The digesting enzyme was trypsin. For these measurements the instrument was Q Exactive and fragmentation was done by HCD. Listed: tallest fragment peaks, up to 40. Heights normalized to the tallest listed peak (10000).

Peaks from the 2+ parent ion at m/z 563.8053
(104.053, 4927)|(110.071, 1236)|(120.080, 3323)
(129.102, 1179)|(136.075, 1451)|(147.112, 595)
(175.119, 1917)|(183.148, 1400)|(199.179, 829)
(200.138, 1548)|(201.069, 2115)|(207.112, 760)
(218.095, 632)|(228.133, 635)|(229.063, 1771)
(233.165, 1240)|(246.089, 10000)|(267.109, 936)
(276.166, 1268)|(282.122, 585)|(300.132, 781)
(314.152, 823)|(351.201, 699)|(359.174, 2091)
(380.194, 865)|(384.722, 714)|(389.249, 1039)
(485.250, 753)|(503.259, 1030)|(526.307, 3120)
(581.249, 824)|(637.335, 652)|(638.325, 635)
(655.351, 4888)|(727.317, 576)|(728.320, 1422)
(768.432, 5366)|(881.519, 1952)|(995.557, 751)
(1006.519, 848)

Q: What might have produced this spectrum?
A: MNIIEHLTR, confident

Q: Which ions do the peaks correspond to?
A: {"y(1)": 175.119, "y(2)": 276.166, "y(3)": 389.249, "y(4)": 526.307, "y(5)": 655.351, "y(6)": 768.432, "y(6)^2+": 384.722, "y(7)": 881.519, "y(8)": 995.557, "b(2)": 246.089, "b(3)": 359.174, "y(5)-H2O": 637.335, "y(5)-NH3": 638.325, "b(2)-NH3": 229.063, "a(2)": 218.095, "int(NI-CO)": 200.138, "int(NI)": 228.133, "int(EH)": 267.109, "int(IEH)": 380.194, "imm. M": 104.053, "imm. H": 110.071}

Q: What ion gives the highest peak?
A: The peak at m/z 246.089 is the ion b(2), which here means the first 2 residues (MN), charge 1+.

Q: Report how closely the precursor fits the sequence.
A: From the calculated m/z, 563.8055, an error of -0.4 ppm follows.